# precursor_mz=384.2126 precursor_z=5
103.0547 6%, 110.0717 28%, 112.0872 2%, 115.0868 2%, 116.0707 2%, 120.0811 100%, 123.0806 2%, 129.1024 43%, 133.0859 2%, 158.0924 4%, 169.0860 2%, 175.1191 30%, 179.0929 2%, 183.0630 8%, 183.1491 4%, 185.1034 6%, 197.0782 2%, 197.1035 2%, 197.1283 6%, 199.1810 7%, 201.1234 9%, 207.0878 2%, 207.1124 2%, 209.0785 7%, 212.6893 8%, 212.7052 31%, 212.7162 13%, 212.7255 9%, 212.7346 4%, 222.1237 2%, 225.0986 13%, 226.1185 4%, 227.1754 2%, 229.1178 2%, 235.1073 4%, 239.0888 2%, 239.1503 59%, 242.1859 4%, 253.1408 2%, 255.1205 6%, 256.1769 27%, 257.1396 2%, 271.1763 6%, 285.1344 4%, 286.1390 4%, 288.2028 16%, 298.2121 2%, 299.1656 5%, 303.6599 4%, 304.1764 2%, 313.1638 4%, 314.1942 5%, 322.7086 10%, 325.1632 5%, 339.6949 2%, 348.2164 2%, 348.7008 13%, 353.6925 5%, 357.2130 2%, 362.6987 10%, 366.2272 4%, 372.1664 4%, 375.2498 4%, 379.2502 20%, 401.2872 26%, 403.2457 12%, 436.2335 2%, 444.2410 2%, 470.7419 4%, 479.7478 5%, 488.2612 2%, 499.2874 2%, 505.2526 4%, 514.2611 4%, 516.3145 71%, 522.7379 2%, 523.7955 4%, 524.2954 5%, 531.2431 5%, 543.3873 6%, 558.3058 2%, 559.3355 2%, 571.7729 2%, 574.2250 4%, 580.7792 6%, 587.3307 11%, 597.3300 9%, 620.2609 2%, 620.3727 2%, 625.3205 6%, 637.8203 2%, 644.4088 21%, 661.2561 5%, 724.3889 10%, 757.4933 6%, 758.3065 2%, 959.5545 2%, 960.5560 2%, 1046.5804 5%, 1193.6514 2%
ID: VRFPSHFSSDLKDLLR
Posterior probability: 99%
Mods: none
Molecular formula: C87H137N25O24
Cleavages seen: 12 of 15
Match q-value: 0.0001
Stretches of unproven order: V1-R2, P4-S5, S9-D10
What each peak is:
* 175.12 = y1
* 288.20 = y2
* 401.29 = y3
* 516.31 = y4
* 644.41 = y5
* 322.71 = y5++
* 757.49 = y6
* 379.25 = y6++
* 959.55 = y8
* 1046.58 = y9
* 523.80 = y9++
* 1193.65 = y10
* 597.33 = y10++
* 444.24 = y11+++
* 256.18 = b2
* 403.25 = b3
* 587.33 = b5
* 724.39 = b6
* 362.70 = b6++
* 436.23 = b7++
* 479.75 = b8++
* 580.78 = b10++
* 158.09 = y1-NH3
* 271.18 = y2-NH3
* 499.29 = y4-NH3
* 314.19 = y5-NH3++
* 239.15 = b2-NH3
* 120.08 = b2-NH3++
* 353.69 = b6-H2O++
* 470.74 = b8-H2O++
* 514.26 = b9-H2O++
* 571.77 = b10-H2O++
* 375.25 = a3
* 559.34 = a5
* 197.10 = int(SH-CO)
* 199.18 = int(LL-CO)
* 201.12 = int(DL-CO)
* 207.09 = int(SH-H2O)
* 207.11 = int(FS-CO)
* 225.10 = int(SH)
* 227.18 = int(LL)
* 229.12 = int(DL)
* 235.11 = int(FS)
* 242.19 = int(LK)
* 257.14 = int(HF-CO)
* 285.13 = int(HF)
* 304.18 = int(RF)
* 357.21 = int(DLK)
* 372.17 = int(SHF)
* 488.26 = int(RFPS)
* 110.07 = H immonium
* 112.09 = R-NH3 immonium
* 524.30 = y9++ iso1
* 960.56 = y8 iso1

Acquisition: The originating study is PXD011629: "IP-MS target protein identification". Recorded for this sample: material: SDS-PAGE gel band of immunoprecipitate; treatment: immunoprecipitation with monoclonal antibody; extract: antibody pull-down, in-gel digest. Enzymatic digestion was performed using trypsin. Peptide fragmentation: HCD.